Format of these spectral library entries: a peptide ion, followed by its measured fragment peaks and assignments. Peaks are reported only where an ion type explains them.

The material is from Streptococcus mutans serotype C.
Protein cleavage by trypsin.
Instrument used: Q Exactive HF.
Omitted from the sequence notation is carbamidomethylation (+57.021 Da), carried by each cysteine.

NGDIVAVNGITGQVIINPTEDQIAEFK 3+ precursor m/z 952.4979
287.098	59	b3
287.135	26	internal TGQ
294.183	14	y2
386.202	11	internal NGIT
400.182	36	b4
494.260	15	y4
553.256	10	b6-NH3
570.285	25	b6
589.288	16	y10 2+
607.338	13	y5
652.331	12	b7-NH3
669.358	13	b7
735.395	14	y6
979.470	16	y8
1080.511	12	y9
1177.572	100	y10
1239.636	12	b13
1291.615	73	y11
1404.688	37	y12
1517.784	14	y13
Confidence in the match: almost certain

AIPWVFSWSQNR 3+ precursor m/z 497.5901
120.081	32	imm(F)
157.133	100	a2
159.091	71	imm(W)
175.118	12	y1
185.128	11	b2
256.144	42	internal PW-CO
284.139	65	internal PW
383.207	41	internal PWV
417.221	24	y3
504.251	73	y4
690.332	13	y5
777.366	25	y6
924.422	33	y7
1023.496	26	y8
Confidence in the match: almost certain